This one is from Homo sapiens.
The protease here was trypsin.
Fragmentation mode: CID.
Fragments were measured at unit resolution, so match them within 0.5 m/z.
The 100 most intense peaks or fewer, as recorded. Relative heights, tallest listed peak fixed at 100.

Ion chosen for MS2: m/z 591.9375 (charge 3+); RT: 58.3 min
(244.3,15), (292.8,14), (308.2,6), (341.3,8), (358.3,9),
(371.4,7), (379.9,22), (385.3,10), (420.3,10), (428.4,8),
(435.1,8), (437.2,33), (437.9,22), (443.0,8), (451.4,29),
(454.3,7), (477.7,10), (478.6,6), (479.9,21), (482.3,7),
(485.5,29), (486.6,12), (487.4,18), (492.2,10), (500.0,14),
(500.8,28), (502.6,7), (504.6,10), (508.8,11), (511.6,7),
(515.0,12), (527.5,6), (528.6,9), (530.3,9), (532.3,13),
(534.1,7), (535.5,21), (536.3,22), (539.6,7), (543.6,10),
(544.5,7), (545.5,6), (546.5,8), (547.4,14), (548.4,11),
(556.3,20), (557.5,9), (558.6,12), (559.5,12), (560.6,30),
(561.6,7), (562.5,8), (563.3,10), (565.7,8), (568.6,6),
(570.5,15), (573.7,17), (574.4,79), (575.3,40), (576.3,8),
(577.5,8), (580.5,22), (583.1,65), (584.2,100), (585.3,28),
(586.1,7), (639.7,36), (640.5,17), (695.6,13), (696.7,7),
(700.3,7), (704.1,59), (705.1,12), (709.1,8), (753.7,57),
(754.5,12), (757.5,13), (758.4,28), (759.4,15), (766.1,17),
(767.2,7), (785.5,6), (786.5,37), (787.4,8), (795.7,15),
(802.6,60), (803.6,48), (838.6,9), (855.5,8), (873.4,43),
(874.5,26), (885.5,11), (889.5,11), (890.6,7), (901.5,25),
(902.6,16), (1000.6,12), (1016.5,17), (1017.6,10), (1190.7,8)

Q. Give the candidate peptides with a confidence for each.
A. IAAESSENVDC[+71.0371]PENPK
Conf.: fairly confident, 90%
Not ruled out: n/a

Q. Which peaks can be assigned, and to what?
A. 244.3 [y2], 292.8 [y5^2], 341.3 [y3-NH3], 358.3 [y3], 379.9 [y6^2], 385.3 [b4], 437.2 [y7^2], 451.4 [b9^2], 454.3 [b5-H2O], 487.4 [y4], 508.8 [b10^2], 584.2 [y5], 585.3 [y5+i], 695.6 [y12^2], 709.1 [b13^2], 758.4 [y6], 759.4 [y6+i], 766.1 [b14^2], 795.7 [y14^2], 855.5 [y7-H2O], 873.4 [y7], 874.5 [y7+i], 901.5 [b9], 902.6 [b9+i], 1016.5 [b10], 1017.6 [b10+i], 1190.7 [b11]

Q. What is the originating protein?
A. Leucine-rich repeat flightless-interacting protein 1 (LRRFIP1, Q32MZ4), residues 634 to 649.

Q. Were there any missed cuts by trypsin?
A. There are none.

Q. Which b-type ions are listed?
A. b4, b9, b10, b11, b13 and b14.

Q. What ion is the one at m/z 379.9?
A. You are looking at y6^2 at m/z 379.9, which corresponds to the last 6 residues (CPENPK), charge 2+.